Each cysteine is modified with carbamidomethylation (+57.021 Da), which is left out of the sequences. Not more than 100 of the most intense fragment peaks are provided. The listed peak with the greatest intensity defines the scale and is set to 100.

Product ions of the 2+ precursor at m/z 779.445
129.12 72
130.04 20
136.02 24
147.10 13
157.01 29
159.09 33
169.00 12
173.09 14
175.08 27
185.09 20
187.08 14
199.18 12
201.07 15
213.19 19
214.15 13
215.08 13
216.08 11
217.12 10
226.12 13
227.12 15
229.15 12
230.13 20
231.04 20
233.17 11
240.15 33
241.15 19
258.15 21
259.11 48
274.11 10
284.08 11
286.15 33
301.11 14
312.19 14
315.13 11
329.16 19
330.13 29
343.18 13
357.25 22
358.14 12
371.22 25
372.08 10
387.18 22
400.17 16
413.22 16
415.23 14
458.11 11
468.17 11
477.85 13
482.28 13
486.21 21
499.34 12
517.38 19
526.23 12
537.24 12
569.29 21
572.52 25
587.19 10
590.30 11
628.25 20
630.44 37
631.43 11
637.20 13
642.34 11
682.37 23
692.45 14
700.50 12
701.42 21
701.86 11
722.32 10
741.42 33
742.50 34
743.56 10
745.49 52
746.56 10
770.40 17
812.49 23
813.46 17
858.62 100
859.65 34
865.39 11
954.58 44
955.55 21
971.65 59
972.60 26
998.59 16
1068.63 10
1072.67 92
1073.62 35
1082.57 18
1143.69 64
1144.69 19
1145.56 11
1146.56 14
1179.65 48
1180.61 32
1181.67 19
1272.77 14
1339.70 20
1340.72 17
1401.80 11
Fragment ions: none made
Ranked matches: none found

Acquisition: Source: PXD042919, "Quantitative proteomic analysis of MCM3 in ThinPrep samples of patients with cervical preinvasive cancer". Sample source (organism): Homo sapiens. Recorded for this sample: material: cervical cytology cells (ThinPrep liquid-based sample); method: Orbitrap Fusion, DDA. The digesting enzyme was trypsin. Fragment m/z values are accurate only to about 0.5.